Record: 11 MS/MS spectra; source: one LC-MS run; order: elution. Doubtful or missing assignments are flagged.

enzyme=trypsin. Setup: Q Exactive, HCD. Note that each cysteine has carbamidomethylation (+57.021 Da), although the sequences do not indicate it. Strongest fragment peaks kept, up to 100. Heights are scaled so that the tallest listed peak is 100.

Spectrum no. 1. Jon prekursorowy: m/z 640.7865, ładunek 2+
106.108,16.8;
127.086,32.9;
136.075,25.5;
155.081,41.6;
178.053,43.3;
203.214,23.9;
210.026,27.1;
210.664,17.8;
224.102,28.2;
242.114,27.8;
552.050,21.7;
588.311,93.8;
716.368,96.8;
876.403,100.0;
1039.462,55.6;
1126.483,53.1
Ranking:
  GPSYCGAPTSQR (90%)
Molecular formula: C52H81N17O19S; Theoretical neutral mass: 1279.5615 Da; Precursor error: -2.4 ppm; Matched intensity: 79%; Bond coverage: 5 of 11; Specificity: one end was not made by the enzyme
Annotation: 127.086 = a2, 136.075 = Imm-Y, 155.081 = b2, 224.102 = b3-H2O, 242.114 = b3, 588.311 = y5, 716.368 = y7, 876.403 = y8, 1039.462 = y9, 1126.483 = y10

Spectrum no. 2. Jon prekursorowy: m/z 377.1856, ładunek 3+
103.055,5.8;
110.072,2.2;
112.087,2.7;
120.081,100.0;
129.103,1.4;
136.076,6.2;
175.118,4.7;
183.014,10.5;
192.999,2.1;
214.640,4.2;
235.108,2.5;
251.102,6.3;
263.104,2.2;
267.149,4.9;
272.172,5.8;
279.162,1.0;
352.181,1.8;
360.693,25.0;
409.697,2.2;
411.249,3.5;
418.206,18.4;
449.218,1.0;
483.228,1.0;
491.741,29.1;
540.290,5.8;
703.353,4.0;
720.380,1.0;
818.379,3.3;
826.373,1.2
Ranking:
  FFDYERPR (99%)
Molecular formula: C53H72N14O14; Theoretical neutral mass: 1128.5352 Da; Precursor error: -0.2 ppm; Matched intensity: 89%; Bond coverage: 7 of 7; Specificity: one end was not made by the enzyme
Annotation: 112.087 = Imm-R-NH3, 120.081 = Imm-F, 136.076 = Imm-Y, 175.118 = y1, 214.640 = y3 2+, 235.108 = int FD-CO, 263.104 = int FD, 267.149 = a2, 272.172 = y2, 279.162 = y4 2+, 352.181 = y5-NH3 2+, 360.693 = y5 2+, 409.697 = y6-NH3 2+, 411.249 = y3-NH3, 418.206 = y6 2+, 449.218 = int YER, 483.228 = y7-NH3 2+, 491.741 = y7 2+, 540.290 = y4-NH3, 703.353 = y5-NH3, 720.380 = y5, 818.379 = y6-NH3

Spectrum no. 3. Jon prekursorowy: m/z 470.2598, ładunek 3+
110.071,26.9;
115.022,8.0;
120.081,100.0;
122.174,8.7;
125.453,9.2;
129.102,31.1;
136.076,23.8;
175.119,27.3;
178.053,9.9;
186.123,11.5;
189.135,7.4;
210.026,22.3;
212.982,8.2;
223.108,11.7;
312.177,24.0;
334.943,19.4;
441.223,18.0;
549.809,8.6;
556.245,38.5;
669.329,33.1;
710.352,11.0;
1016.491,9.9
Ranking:
  KVYSLFLDEHR with an M+2 precursor (90%)
Molecular formula: C65H99N17O18; Theoretical neutral mass: 1405.7354 Da; Matched intensity: 62%; Bond coverage: 5 of 10
Annotation: 110.071 = Imm-H, 120.081 = Imm-F, 136.076 = Imm-Y, 175.119 = y1, 312.177 = y2, 441.223 = y3, 556.245 = y4, 669.329 = y5

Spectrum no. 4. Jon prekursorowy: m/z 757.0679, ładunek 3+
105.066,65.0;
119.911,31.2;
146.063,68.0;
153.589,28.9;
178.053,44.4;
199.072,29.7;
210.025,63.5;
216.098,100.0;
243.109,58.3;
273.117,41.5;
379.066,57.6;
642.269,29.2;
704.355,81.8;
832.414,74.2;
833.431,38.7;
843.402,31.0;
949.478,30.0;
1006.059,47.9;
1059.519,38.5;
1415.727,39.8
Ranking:
  SQGVN[Deamidated]QLKPTRNLQSIAEER (25%)
  SQGVNQLKPTRN[Deamidated]LQSIAEER (25%)
  SQGVNQ[Deamidated]LKPTRNLQSIAEER (5%)
Annotation for the leading candidate: 199.072 = b2-NH3, 216.098 = b2, 273.117 = b3, 704.355 = y6, 832.414 = y7

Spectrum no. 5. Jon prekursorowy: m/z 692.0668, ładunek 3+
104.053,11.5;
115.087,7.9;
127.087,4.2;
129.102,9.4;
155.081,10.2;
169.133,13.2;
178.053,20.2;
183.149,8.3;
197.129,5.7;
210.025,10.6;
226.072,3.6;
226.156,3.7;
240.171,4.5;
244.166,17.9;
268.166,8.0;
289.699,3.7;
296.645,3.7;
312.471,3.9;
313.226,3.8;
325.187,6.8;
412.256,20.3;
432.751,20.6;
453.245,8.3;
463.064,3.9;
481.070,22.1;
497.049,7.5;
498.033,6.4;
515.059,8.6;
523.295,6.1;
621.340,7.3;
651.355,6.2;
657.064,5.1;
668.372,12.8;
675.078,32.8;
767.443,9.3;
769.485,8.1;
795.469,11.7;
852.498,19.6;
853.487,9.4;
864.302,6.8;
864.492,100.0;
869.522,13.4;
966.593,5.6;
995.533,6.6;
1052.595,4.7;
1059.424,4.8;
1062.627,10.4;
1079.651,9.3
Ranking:
  KLATQ[Deamidated]LRGPLMPVQQPAPK (90%)
Molecular formula: C93H160N26O25S; Theoretical neutral mass: 2073.1769 Da; Precursor error: +0.8 ppm; Matched intensity: 65%; Bond coverage: 8 of 18
Annotation: 104.053 = Imm-M, 127.087 = int GP-CO, 129.102 = y1-H2O, 155.081 = int GP, 169.133 = int PV-CO, 197.129 = int PV, 226.156 = y2-H2O, 244.166 = y2, 268.166 = int GPL, 313.226 = b3, 325.187 = int PVQ, 412.256 = y4, 432.751 = y8 2+, 453.245 = int PVQQ, 523.295 = y5-NH3, 621.340 = int PVQQPA, 651.355 = y6-NH3, 668.372 = y6, 767.443 = y7, 795.469 = b7-NH3, 852.498 = b8-NH3, 864.492 = y8, 869.522 = b8, 995.533 = y9, 1062.627 = b10-NH3, 1079.651 = b10

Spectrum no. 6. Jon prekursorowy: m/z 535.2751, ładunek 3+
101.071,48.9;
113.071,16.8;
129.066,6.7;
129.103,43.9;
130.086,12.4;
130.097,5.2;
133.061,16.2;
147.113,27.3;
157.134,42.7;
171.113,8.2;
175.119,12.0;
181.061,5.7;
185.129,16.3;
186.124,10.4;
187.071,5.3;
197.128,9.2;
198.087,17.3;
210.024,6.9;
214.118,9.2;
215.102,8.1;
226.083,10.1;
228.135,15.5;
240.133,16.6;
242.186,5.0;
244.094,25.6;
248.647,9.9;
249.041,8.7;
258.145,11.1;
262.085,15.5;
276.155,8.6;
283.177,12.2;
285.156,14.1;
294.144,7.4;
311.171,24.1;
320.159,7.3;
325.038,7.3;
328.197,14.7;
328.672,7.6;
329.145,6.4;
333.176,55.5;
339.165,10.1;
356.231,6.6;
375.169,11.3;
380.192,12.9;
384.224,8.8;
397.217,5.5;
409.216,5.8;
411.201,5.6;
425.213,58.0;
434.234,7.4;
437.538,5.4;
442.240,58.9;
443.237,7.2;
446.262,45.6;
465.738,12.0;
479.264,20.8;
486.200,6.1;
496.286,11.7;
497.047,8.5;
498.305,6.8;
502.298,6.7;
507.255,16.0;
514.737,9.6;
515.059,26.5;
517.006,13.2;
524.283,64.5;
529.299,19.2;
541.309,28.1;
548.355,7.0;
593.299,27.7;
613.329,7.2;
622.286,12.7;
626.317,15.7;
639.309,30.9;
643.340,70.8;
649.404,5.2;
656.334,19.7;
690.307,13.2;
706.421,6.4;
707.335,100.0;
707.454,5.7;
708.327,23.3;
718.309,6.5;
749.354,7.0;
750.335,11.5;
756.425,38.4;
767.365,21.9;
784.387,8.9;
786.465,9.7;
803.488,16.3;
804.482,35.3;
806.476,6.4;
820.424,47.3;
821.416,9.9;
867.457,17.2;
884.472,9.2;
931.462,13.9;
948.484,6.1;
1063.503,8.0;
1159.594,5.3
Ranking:
  R[Deamidated]GLNVDQLNM[Oxidation]LGEK (95%)
Molecular formula: C66H114N20O24S; Theoretical neutral mass: 1602.8036 Da; Precursor error: -0.1 ppm; Matched intensity: 64%; Bond coverage: 11 of 13
Annotation: 101.071 = Imm-Q, 129.103 = y1-H2O, 130.086 = y1-NH3, 130.097 = a1, 147.113 = y1, 171.113 = int GL, 186.124 = int NV-CO, 187.071 = int GE, 198.087 = b2-NH3, 214.118 = int NV, 215.102 = int VD, 228.135 = int LN, 244.094 = int DQ, 258.145 = y2-H2O, 262.085 = int NM[Oxidation], 276.155 = y2, 285.156 = int GLN, 311.171 = b3-NH3, 320.159 = b6-NH3 2+, 328.197 = b3, 328.672 = b6 2+, 329.145 = int NVD, 333.176 = y3, 375.169 = int LNM[Oxidation], 384.224 = int GLNV, 425.213 = b4-NH3, 442.240 = b4, 446.262 = y4, 465.738 = y8-H2O 2+, 524.283 = b5-NH3, 529.299 = y5-CH4SO, 541.309 = b5, 593.299 = y5, 639.309 = b6-NH3, 643.340 = y6-CH4SO, 656.334 = b6, 690.307 = y6-NH3, 707.335 = y6, 756.425 = y7-CH4SO, 767.365 = b7-NH3, 784.387 = b7, 820.424 = y7, 931.462 = y8-NH3, 948.484 = y8, 1063.503 = y9

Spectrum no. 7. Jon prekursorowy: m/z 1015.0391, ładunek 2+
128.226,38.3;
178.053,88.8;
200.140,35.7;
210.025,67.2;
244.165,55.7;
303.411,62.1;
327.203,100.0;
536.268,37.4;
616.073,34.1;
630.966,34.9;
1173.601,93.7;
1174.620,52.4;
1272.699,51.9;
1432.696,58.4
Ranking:
  IVN[Deamidated]LRCVGGEVGATSSLAPK (45%)
Annotation: 244.165 = y2, 1173.601 = y13, 1272.699 = y14, 1432.696 = y15

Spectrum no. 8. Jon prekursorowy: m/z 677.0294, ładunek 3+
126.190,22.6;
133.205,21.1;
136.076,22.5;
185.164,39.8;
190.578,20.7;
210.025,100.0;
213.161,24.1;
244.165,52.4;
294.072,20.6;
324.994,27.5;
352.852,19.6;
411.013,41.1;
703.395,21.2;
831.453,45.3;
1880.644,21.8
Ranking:
  IVN[Deamidated]LRCVGGEVGATSSLAPK (60%)
Annotation: 185.164 = a2, 213.161 = b2, 244.165 = y2, 703.395 = y7, 831.453 = y9

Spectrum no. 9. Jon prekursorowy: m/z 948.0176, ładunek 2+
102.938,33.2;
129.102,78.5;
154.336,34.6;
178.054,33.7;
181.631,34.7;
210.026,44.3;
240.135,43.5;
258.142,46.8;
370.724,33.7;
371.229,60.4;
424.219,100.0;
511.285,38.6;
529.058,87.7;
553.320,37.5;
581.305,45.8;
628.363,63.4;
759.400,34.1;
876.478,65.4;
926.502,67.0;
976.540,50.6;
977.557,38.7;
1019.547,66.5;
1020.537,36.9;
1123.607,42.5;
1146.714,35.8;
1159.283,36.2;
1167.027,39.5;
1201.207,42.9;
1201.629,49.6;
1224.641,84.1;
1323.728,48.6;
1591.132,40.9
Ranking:
  KELSAVTFPDIIRN[Deamidated]YK (50%)
Annotation: 129.102 = y1-H2O, 240.135 = b2-H2O, 258.142 = b2, 371.229 = b3, 511.285 = b5-H2O, 581.305 = y4, 628.363 = b6, 876.478 = b8, 1019.547 = y8, 1201.629 = b11

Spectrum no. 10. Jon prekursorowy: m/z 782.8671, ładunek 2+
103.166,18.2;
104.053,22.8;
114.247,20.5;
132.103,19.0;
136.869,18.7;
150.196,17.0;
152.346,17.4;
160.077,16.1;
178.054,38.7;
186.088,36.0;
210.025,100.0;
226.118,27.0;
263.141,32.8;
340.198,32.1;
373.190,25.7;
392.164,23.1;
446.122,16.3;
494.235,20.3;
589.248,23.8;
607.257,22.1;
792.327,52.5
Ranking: no reliable match

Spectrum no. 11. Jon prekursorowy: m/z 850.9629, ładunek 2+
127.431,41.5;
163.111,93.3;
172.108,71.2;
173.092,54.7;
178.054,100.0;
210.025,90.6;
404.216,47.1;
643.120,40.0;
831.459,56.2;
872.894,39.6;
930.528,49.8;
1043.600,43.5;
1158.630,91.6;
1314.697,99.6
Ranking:
  TAGRGVDLVLNSLAADK with an M+1 precursor (65%)
Annotation: 173.092 = b2, 404.216 = y4, 831.459 = y8, 930.528 = y9, 1043.600 = y10, 1158.630 = y11